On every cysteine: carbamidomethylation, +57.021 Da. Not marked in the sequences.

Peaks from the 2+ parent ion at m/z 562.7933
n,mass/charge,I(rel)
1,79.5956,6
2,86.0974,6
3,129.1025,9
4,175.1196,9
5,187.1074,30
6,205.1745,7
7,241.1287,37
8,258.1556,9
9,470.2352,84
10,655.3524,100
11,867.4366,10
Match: TRPDPAPSQR
How sure: highly likely, 90%
Modified residues: none
Formula: C46H77N17O16
Calculated monoisotopic mass: 1123.5734 Da
Precursor mass error: -1.2 ppm
Explained intensity: 81%
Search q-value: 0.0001
Source protein: Glyoxalase (MXAN_2224, Q1DA78)
Residues: 263-272
Protein's organism: Myxococcus xanthus
Precursor neutral mass: 1123.572 Da
Stretches of unproven order: T1-R2, P3-D4, P5-Q9
Marked peaks: y1 175.1196, b2-NH3 241.1287, b2 258.1556, b4 470.2352, y6 655.3524, y8 867.4366

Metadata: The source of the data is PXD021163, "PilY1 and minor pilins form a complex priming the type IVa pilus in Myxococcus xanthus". The sample analysed here came from Myxococcus xanthus DK 1622. Conditions of this sample: strain: DK1622 derivative. The enzyme used for digestion was trypsin. These spectra were measured on Q Exactive.